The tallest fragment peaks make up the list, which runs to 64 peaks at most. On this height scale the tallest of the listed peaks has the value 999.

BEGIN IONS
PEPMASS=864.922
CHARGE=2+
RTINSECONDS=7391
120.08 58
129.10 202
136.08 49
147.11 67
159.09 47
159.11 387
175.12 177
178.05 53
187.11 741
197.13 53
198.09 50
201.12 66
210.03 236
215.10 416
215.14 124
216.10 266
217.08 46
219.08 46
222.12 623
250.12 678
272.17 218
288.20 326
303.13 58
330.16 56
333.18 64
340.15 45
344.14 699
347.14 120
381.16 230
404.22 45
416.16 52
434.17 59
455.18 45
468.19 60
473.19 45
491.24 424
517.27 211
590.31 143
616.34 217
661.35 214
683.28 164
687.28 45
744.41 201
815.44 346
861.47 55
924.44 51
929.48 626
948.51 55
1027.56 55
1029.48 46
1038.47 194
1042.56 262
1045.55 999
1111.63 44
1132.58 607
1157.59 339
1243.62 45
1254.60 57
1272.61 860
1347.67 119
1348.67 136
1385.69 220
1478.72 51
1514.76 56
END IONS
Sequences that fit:
1. DVEIN[Deamidated]DLNAQVNDLR	near certain
Calculated mass: 1727.8326 Da
Share of listed intensity explained: 44%
Cleavages seen: 12 of 14
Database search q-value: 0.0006
Measured neutral mass: 1727.829 Da
Residues whose order the peaks leave open: D1-V2, N12-D13
Fragment ions:
175.12 y1
187.11 a2
215.10 b2
288.20 y2
344.14 b3
473.19 int. EIN[Deamidated]D
517.27 y4
616.34 y5
687.28 b6
744.41 y6
815.44 y7
929.48 y8
1042.56 y9
1157.59 y10
1254.60 y11-H2O
1272.61 y11
1385.69 y12
1514.76 y13

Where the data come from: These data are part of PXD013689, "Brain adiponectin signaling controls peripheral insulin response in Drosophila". Origin (species): Drosophila melanogaster. Recorded for this sample: material: whole larvae lysate; extract: anti-Myc immunoprecipitation. The digestion used trypsin. The instrument in this experiment was Q Exactive.